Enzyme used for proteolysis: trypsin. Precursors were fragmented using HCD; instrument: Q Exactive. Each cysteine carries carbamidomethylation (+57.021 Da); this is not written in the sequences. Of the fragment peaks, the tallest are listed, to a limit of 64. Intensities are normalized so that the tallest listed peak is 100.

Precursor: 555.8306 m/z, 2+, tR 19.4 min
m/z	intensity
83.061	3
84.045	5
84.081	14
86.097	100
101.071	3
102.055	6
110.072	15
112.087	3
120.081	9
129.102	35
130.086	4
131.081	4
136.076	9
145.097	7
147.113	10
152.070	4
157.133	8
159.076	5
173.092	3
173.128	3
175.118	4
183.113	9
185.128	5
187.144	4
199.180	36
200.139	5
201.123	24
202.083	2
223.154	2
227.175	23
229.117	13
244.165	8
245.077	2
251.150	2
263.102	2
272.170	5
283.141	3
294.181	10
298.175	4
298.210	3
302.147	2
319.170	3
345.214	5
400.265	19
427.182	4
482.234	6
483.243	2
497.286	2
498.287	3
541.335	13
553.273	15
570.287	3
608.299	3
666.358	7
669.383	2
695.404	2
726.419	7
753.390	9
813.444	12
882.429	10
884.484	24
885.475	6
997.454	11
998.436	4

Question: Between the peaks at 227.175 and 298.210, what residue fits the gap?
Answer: Peak-to-peak difference 71.035; matches alanine (A), residue mass 71.037.

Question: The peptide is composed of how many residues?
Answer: The peptide is 12 residues long.

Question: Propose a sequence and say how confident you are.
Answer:
1) LLASGGAPVTPK | high

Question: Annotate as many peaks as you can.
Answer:
84.081 immonium K-NH3
86.097 immonium L/I
129.102 y1-H2O
130.086 y1-NH3
131.081 AS-CO internal
147.113 y1
157.133 LA-CO internal
159.076 AS internal
173.128 VT-CO internal
183.113 VT-H2O internal
185.128 LA internal
199.180 a2
201.123 VT internal
202.083 SGG internal
227.175 b2
244.165 y2
283.141 GGAP internal
298.175 y6-NH3 2+
298.210 b3
345.214 y3
541.335 y5
726.419 y8
813.444 y9
884.484 y10

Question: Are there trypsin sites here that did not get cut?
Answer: The peptide contains none.

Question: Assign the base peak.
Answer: m/z: 86.097 | Ion: immonium L/I | Description: the immonium ion of leucine or isoleucine

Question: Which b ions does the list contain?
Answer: b2 and b3.

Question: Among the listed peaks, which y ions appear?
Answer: y1, y2, y3, y5, y8, y9 and y10.